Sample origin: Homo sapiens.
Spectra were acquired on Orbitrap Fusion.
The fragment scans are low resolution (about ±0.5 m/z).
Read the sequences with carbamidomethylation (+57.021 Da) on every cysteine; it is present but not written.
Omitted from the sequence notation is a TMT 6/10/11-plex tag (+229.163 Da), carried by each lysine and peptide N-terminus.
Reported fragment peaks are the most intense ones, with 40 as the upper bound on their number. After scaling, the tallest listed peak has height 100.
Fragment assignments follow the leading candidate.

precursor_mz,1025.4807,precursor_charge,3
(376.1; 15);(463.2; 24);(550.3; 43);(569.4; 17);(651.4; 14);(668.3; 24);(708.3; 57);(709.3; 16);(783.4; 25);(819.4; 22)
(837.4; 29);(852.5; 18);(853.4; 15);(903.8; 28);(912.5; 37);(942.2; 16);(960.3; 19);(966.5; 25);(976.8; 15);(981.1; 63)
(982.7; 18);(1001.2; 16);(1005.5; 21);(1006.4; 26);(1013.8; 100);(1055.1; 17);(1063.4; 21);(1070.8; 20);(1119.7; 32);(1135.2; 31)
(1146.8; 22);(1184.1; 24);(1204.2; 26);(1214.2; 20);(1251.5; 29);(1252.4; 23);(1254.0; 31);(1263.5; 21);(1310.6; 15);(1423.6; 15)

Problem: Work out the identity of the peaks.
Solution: 708.3 y(5)+; 550.3 y(3)+; 912.5 y(15)++; 1119.7 b(18)++; 1135.2 b(19)-H3PO4++; 1251.5 b(9)+; 837.4 y(6)+; 966.5 y(7)+; 783.4 b(5)+; 668.3 b(4)+; 1184.1 b(19)++; 463.2 y(2)+; 1252.4 b(9)+ M+1; 819.4 y(6)-H2O+; 1146.8 y(19)++; 1263.5 b(21)++; 1063.4 y(18)++; 1214.2 b(21)-H3PO4++; 852.5 b(6)-H3PO4+; 569.4 b(3)+; 1055.1 b(17)++; 942.2 b(16)-H3PO4++; 709.3 y(5)+ M+1; 376.1 y(1)+; 976.8 y(16)-H2O++; 651.4 y(4)+

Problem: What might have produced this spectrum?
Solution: ILLVDS[Phospho]PGM[Oxidation]GNADDEQQEEGTSSK [0.99]

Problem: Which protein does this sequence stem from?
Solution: General transcription factor 3C polypeptide 4 (GTF3C4, Q9UKN8), residues 606 to 629.

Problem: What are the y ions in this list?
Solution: y1, y2, y3, y4, y5, y6, y7, y15, y18 and y19.

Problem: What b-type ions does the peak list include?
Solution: b3, b4, b5, b9, b17, b18, b19 and b21.